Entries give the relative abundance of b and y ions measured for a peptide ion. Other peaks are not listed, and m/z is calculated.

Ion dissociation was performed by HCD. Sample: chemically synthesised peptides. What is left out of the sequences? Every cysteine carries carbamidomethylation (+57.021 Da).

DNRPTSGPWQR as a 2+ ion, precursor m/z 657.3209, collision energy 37
175.119 22 y1
230.077 4 b2
303.178 3 y2
364.670 1 b7^2+
386.178 15 b3
413.196 2 b8^2+
464.735 5 y8^2+
542.786 4 y9^2+
584.279 1 b5
586.310 5 y4
599.807 100 y10^2+
643.331 10 y5
671.311 2 b6
728.332 14 b7
730.363 9 y6
831.411 7 y7
928.464 50 y8
1011.464 5 b9
1139.523 4 b10

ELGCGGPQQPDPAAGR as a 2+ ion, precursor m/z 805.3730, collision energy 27
175.119 3 y1
232.140 17 y2
243.134 2 b2
300.155 1 b3
303.178 10 y3
374.215 2 y4
460.186 3 b4
471.267 64 y5
517.208 3 b5
518.762 10 y10^2+
547.273 3 y11^2+
574.229 7 b6
575.784 3 y12^2+
586.294 4 y6
655.799 7 y13^2+
683.347 100 y7
740.852 2 y15^2+
799.340 6 b8
811.406 19 y8
927.399 16 b9
939.464 2 y9
1036.517 23 y10
1093.538 11 y11
1139.479 6 b11
1150.560 19 y12
1307.568 1 b13
1310.591 2 y13
1367.612 5 y14
1378.606 2 b14

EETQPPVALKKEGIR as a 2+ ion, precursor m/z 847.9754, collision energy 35
175.119 12 y1
259.092 23 b2
345.224 14 y3
360.140 6 b3
457.793 5 y8^2+
474.267 5 y4
488.199 2 b4
555.853 33 y10^2+
602.362 12 y5
604.380 100 y11^2+
730.457 12 y6
843.541 13 y7
914.578 19 y8
1013.647 8 y9
1110.699 41 y10
1207.752 97 y11
1335.811 3 y12
1436.858 2 y13

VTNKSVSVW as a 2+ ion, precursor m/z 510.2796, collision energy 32
201.123 12 b2
205.097 100 y1
304.166 12 y2
315.166 3 b3
358.701 1 b7^2+
443.261 9 b4
530.293 12 b5
629.362 11 b6
705.393 4 y6
716.394 32 b7
815.462 13 b8
819.436 14 y7
920.484 11 y8